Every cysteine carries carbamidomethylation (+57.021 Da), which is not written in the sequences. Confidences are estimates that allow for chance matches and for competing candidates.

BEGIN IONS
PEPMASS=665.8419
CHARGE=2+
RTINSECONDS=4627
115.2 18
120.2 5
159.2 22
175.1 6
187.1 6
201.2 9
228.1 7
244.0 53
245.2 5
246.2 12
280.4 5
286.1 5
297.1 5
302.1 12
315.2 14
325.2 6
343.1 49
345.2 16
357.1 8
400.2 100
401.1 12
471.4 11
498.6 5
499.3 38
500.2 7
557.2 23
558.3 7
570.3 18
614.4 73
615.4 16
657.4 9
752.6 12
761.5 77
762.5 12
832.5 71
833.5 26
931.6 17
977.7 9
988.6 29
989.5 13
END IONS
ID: (carb)-AEVGVAFGPDVAR (prob. 0.90)
Molecular formula: C58H91N17O19 | Theoretical neutral mass: 1329.6677 Da | Explained intensity: 85% | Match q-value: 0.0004
Identified fragments: 400.2 -> b4 | 761.5 -> y7 | 614.4 -> y6 | 832.5 -> y8 | 244.0 -> b2 | 343.1 -> b3 | 499.3 -> b5 | 988.6 -> y10 | 833.5 -> y8 isotope | 557.2 -> y5 | 570.3 -> b6 | 115.2 -> b1 | 931.6 -> y9 | 615.4 -> y6 isotope | 345.2 -> y3 | 315.2 -> a3 | 989.5 -> y10 isotope | 401.1 -> b4 isotope | 246.2 -> y2 | 762.5 -> y7 isotope | 500.2 -> b5 isotope | 558.3 -> y5 isotope | 228.1 -> y2-H2O | 175.1 -> y1 | 325.2 -> b3-H2O | 120.2 -> Imm-F

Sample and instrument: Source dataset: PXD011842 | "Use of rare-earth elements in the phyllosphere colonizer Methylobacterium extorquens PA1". The origin of the sample is Methylorubrum extorquens PA1. Conditions of this sample: strain: PA1; material: bacterial cells. Proteins were subjected to digestion with trypsin. Which instrument and fragmentation? Orbitrap Fusion and HCD. The fragment scans are low resolution (about ±0.5 m/z).